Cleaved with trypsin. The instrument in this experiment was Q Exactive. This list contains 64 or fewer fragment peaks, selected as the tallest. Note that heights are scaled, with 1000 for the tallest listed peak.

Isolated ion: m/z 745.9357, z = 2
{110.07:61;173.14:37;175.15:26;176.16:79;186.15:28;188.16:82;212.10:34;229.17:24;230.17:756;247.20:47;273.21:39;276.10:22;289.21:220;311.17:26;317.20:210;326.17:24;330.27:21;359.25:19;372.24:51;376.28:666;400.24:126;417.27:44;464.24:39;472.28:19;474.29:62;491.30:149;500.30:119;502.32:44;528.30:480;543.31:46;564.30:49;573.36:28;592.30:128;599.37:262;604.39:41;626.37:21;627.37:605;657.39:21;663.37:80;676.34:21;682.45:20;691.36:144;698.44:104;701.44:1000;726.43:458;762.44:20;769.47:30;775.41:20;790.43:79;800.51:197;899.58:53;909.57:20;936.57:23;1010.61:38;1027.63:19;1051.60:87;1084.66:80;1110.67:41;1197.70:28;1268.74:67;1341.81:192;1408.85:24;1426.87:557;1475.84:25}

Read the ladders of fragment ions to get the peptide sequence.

Precursor record: m/z 745.9357 | charge 2+ | neutral mass 1489.857 Da.

From the C-terminus, the y series, with water plus one proton (19.018) as its origin:
y1 376.28: +357.26 = K(+229.16)
y2 491.30: +115.02 = D
y3 604.39: +113.09 = L/I
y4 701.44: +97.05 = P
y5 800.51: +99.07 = V
y6 899.58: +99.07 = V
y7 1027.63: +128.05 = Q
What is left from the last y ion to MH+: 463.23 = possibly M(+15.99) + S, after taking off the terminal +229.16 (order not shown)

b series | from N-terminus | start H+ (1.007):
b1 317.20: +316.19 = S with the terminal +229.16
b2 464.24: +147.04 = M(+15.99)
b3 592.30: +128.06 = Q
b4 691.36: +99.06 = V
b5 790.43: +99.07 = V

The match is the peptide [+229.1629]-SM[+15.9949]QVVPLDK[+229.1629]. Its calculated mass is 1489.858 Da. Note that the steps do not separate L from I.

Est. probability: 0.99
Fragment ions: y1 376.28 | y2 491.30 | y3 604.39 | y4 701.44 | y5 800.51 | y6 899.58 | y7 1027.63 | b1 317.20 | b2 464.24 | b3 592.30 | b4 691.36 | b5 790.43 | y1-NH3 359.25 | y7-NH3 1010.61 | y8-CH4SO 1110.67 | b2-CH4SO 400.24 | b3-CH4SO 528.30 | b4-CH4SO 627.37 | b5-CH4SO 726.43 | b7-CH4SO 936.57 | b8-CH4SO 1051.60 | a1 289.21 | a3 564.30 | a4 663.37 | a5 762.44 | internal PLD 326.17 | tag ion 230.17